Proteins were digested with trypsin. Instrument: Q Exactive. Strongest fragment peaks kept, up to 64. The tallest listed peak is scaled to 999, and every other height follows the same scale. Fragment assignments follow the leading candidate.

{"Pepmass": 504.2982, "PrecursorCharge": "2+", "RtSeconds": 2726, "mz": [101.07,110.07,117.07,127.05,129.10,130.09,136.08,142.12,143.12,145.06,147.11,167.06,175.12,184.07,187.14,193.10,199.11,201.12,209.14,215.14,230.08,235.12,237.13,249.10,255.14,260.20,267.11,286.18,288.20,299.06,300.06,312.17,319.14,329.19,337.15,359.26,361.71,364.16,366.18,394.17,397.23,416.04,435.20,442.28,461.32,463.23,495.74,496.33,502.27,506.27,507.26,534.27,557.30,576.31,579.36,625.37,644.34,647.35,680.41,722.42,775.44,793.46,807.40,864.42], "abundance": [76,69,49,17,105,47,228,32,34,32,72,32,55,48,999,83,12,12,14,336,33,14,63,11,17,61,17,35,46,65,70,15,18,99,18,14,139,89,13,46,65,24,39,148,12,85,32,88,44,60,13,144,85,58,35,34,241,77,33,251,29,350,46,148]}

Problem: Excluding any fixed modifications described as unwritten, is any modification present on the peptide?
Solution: The answer is no.

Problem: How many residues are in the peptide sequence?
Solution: 9 amino acid residues.

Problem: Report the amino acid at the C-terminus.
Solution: K (lysine).

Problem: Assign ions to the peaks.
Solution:
110.07  H immonium
129.10  y1-H2O
130.09  y1-NH3
147.11  y1
187.14  a2
209.14  int(HV-CO)
215.14  b2
237.13  int(HV)
249.10  int(EH-H2O)
260.20  y2
267.11  int(EH)
286.18  b3
359.26  y3
361.71  y6^2+
364.16  int(PEH)
397.23  y7^2+
435.20  int(APEH)
463.23  int(PEHV)
496.33  y4
576.31  int(PEHVL)
625.37  y5
722.42  y6
775.44  y7-H2O
793.46  y7

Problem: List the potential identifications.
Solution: TIAPEHVLK
Certainty: 0.99

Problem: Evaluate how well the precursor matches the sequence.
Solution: That is an error of +0.7 ppm, since the calculated m/z is 504.2978.